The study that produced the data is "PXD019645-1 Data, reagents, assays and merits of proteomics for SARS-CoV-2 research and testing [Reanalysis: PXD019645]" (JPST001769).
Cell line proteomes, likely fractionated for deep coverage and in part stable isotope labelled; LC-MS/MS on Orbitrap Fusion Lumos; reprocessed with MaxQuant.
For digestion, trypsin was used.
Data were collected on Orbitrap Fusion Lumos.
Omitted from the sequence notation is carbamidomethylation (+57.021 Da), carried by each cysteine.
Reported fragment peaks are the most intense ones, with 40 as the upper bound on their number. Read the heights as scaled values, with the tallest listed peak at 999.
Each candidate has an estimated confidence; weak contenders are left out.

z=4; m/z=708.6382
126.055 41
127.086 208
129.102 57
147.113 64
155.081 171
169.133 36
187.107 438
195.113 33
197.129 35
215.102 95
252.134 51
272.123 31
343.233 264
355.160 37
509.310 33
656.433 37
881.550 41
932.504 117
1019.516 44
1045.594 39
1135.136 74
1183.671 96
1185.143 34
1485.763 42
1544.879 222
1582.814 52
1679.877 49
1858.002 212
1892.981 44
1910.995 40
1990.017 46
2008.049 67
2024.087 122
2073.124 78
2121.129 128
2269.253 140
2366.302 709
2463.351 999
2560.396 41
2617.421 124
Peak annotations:
2463.351,y(23)
2366.302,y(22)
187.107,a(2)
343.233,y(3)
1544.879,y(14)
1858.002,y(17)
127.086,internal GP-CO
155.081,internal GP
2269.253,y(21)
2617.421,y(25)
215.102,b(2)
2073.124,y(19)
1135.136,y(21)²⁺
147.113,y(1)
129.102,y(1)-H2O
252.134,internal GPP
881.550,y(8)
2560.396,y(24)
355.160,internal EPQ
656.433,y(6)
169.133,internal PV-CO
197.129,internal PV
195.113,internal PP
509.310,internal PPVSK
272.123,b(3)
Putative IDs:
* DVGPPPPVSKPSEPRPSPEPQISIPVK (prob. 0.90)
Modified residues: none | Precursor mass error: +0.3 ppm | Share of listed intensity explained: 82% | Backbone bonds with an ion: 12 of 26 | Precursor neutral mass: 2830.524 Da